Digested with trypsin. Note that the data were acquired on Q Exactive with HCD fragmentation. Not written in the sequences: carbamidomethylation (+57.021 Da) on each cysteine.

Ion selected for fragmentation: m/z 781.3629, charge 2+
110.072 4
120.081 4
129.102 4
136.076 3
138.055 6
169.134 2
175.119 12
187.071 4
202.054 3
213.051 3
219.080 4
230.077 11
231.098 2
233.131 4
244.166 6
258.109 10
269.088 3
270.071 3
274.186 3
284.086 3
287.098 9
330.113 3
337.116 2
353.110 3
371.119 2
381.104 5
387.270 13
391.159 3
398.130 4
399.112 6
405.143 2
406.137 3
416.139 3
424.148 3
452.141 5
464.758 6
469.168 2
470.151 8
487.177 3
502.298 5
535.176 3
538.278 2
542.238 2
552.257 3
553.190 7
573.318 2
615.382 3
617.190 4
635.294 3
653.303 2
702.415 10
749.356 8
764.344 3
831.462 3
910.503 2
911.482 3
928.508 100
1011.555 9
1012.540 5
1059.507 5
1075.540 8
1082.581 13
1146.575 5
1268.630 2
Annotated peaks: 175.119 y1, 187.071 internal GE, 213.051 b2-NH3, 219.080 internal AM[Oxidation], 230.077 b2, 258.109 internal GEA, 269.088 b3-H2O, 270.071 b3-NH3, 274.186 y2, 287.098 b3, 387.270 y3, 398.130 b4-H2O, 399.112 b4-NH3, 405.143 internal GEAM[Oxidation], 416.139 b4, 464.758 y8^2, 469.168 b5-H2O, 470.151 b5-NH3, 487.177 b5, 502.298 y4, 538.278 y9^2, 615.382 y5, 617.190 b6-NH3, 702.415 y6, 749.356 parent-CH4SO^2, 831.462 y7, 910.503 y8-H2O, 911.482 y8-NH3, 928.508 y8, 1075.540 y9, 1082.581 y10-CH4SO, 1146.575 y10
Proposed peptide: DNGEAM[Oxidation]PESLDIVR
Reliability: firm, 99%
PTMs: oxidation on M6
Monoisotopic mass: 1560.7090 Da
Bond coverage: 12 of 13
Neutral mass: 1560.711 Da